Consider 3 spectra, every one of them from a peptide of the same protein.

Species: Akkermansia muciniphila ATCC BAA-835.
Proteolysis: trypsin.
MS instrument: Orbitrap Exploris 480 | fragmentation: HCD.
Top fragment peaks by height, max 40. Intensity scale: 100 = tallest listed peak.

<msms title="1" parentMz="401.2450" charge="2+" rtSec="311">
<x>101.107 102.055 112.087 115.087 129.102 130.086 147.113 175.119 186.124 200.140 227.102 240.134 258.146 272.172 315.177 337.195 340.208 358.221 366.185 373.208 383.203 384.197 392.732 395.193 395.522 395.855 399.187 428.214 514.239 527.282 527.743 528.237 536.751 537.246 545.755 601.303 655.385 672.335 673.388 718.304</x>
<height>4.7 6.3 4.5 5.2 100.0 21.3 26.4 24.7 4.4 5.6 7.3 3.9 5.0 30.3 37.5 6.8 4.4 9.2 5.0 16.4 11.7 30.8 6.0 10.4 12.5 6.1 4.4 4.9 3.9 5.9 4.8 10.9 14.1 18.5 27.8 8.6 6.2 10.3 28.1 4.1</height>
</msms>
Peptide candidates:
1. KPSDVKK (99%)
Ions assigned:
a1: 101.107
y1-H2O: 129.102
y1-NH3: 130.086
y1: 147.113
y6++: 337.195
precursor-NH3++: 392.732
b4: 428.214
b5: 527.282
y6: 673.388

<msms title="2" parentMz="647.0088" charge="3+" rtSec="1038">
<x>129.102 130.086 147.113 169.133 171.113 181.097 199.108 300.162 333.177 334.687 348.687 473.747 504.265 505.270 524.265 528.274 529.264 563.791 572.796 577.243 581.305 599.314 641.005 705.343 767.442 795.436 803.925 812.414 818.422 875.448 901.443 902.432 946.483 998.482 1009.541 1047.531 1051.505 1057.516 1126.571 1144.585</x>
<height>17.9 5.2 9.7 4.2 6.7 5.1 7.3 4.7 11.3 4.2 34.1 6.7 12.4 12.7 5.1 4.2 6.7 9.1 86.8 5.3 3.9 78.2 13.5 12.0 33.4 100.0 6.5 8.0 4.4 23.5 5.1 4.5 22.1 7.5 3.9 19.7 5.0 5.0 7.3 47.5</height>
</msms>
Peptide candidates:
1. ERELAPVPTAGLKEDGEK (99%)
Ions assigned:
y1-H2O: 129.102
y1-NH3: 130.086
y1: 147.113
internal GL: 171.113
internal PT-H2O: 181.097
internal PT: 199.108
b5++: 300.162
y3: 333.177
b6++: 348.687
y9++: 473.747
y10++: 524.265
b4: 528.274
y11-H2O++: 563.791
y11++: 572.796
y5: 577.243
b5-H2O: 581.305
b5: 599.314
precursor-H2O+++: 641.005
y6: 705.343
a7: 767.442
b7: 795.436
b15++: 803.925
y7: 818.422
y8: 875.448
y9: 946.483
y10: 1047.531
y11-H2O: 1126.571
y11: 1144.585

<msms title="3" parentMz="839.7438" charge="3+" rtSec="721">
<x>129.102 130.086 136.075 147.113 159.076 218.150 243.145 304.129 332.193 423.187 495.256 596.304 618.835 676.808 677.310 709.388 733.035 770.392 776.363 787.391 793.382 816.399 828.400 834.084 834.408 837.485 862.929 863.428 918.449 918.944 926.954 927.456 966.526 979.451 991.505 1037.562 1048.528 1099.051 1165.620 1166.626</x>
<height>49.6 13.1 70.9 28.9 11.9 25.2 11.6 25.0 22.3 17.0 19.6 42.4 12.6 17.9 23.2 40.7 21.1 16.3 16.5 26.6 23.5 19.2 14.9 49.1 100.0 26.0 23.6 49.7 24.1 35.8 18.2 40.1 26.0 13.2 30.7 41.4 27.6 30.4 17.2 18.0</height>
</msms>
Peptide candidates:
1. ASYTNKQGETSNAQAEKITYNAK (99%)
Ions assigned:
y1-H2O: 129.102
y1-NH3: 130.086
immonium Y: 136.075
y1: 147.113
b2: 159.076
y2: 218.150
internal NK: 243.145
b3-H2O: 304.129
y3: 332.193
b4: 423.187
y4: 495.256
y5: 596.304
y11++: 618.835
b13++: 676.808
b13++ isotope: 677.310
y6: 709.388
b15++: 776.363
b7: 793.382
y15++: 834.408
y7: 837.485
y16++: 862.929
y17-NH3++: 918.449
y17-NH3++ isotope: 918.944
y17++: 926.954
y17++ isotope: 927.456
y8: 966.526
b9: 979.451
y9: 1037.562
y10: 1165.620
y10 isotope: 1166.626

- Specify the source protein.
  Organic solvent tolerance-like N-terminal domain-containing protein (Amuc_0678, B2UPY0).

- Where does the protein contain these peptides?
  ERELAPVPTAGLKEDGEK (62-79), KPSDVKK (191-197), ASYTNKQGETSNAQAEKITYNAK (232-254).

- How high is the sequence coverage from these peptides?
  Out of 319 residues, 48; that is 15%.